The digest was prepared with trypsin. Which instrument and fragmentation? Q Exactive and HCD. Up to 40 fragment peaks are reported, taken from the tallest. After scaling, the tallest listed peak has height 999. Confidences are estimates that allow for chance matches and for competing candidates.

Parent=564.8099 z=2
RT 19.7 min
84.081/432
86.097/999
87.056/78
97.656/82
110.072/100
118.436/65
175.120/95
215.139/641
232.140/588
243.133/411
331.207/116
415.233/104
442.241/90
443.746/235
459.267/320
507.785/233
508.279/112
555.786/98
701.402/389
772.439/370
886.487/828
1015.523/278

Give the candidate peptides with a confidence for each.
* IENAK[+114.0429]QVGR (confidence 99%)

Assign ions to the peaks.
86.097: imm(L/I); 87.056: imm(N); 175.120: y1; 215.139: a2; 232.140: y2; 243.133: b2; 331.207: y3; 442.241: y4-NH3; 443.746: y7^2; 459.267: y4; 701.402: y5; 772.439: y6; 886.487: y7; 1015.523: y8

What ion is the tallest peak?
The signal at m/z 86.097 is annotated imm(L/I): the immonium ion of leucine or isoleucine.

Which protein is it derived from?
COP9 signalosome complex subunit 5 (Cops5, O35864), residues 121 to 129.

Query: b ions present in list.
b2.

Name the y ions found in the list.
y1, y2, y3, y4, y5, y6, y7 and y8.